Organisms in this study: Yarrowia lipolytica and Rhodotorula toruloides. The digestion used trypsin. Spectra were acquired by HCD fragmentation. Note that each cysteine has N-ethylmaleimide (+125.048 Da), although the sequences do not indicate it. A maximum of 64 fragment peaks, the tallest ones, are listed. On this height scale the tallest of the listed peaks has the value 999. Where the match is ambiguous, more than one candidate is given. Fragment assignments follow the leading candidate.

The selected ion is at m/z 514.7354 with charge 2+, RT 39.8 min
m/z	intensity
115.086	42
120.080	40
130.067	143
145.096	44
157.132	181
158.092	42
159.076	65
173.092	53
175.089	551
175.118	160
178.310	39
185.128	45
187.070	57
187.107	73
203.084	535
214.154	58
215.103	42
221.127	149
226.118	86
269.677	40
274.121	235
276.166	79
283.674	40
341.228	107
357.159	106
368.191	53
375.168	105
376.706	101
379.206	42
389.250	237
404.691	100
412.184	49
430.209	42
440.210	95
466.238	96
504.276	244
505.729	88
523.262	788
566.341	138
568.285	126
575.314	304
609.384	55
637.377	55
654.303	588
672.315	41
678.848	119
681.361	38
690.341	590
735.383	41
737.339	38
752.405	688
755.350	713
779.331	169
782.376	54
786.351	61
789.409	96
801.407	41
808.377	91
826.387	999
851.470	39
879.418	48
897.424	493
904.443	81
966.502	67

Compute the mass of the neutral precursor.
Computed: 1027.456 Da. Method: (m/z − 1.00728) × 2.

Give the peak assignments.
imm(F)	120.080
internal AT-28	145.096
y1-17	158.092
internal AT	173.092
a2	175.089
y1	175.118
b2	203.084
b3	274.121
b4-18	357.159
b4	375.168
y3	379.206
y8-18^2	404.691
y9-18^2	440.210
y4	466.238
precursor-18^2	505.729
y5	523.262
y6	654.303
y7-18	737.339
y7	755.350
b8-18	779.331
y8-18	808.377
y8	826.387
y9-18	879.418
y9	897.424

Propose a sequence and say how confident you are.
1) MAATMGSFGR (0.99)
Probably mixed in: ALRPQADVDADLTR, charge 3, m/z 514.27; its peaks: b2 185.128, y2 276.166, b3 341.228, y3 389.250, y4 504.276, b5 566.341, y5 575.314, b6 637.377, y6 690.341, b7 752.405, y7 789.409, b8 851.470, b9 966.502